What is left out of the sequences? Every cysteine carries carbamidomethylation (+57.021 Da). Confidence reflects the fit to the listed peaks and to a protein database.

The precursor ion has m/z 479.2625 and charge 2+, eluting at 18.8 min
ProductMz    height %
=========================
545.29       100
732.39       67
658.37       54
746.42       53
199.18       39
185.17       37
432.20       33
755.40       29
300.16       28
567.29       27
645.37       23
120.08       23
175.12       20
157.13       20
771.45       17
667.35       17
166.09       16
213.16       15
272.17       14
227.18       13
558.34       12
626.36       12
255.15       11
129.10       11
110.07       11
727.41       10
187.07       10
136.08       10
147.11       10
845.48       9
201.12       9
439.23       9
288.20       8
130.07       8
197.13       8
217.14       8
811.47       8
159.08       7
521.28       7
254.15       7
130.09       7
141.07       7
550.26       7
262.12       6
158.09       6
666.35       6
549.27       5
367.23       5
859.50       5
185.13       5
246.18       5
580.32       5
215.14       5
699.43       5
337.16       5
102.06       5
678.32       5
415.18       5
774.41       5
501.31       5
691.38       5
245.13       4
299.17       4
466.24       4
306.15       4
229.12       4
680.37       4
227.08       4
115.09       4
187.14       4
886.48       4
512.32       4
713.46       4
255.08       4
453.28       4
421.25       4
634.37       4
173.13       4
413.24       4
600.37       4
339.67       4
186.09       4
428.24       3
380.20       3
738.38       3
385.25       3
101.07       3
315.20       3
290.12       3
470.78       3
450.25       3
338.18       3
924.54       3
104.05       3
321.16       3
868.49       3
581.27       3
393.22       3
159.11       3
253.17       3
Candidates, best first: {"ADLLICPR": "99%"}
Modified residues: only the fixed ones | Calculated mass: 956.5113 Da | Share of listed intensity explained: 29% | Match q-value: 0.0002 | Taxon: Vibrio cholerae | Neutral mass: 956.510 Da | Residues the ladder does not order: none
Peaks accounted for: y1 175.12, y2 272.17, y3 432.20, y4 545.29, y5 658.37, y6 771.45, y7 886.48, b2 187.07, b3 300.16, b4 413.24, y1-NH3 158.09, y2-NH3 255.15, y3-NH3 415.18, a2 159.08, a4 385.25

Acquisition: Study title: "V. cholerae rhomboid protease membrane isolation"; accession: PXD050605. The sample was prepared from Vibrio cholerae O1 biovar El Tor str. N16961. Recorded for this sample: strain: N16961; material: membrane fraction; fraction: gel band 10. The proteins underwent trypsin digestion. The measurements were made on Orbitrap Fusion Lumos.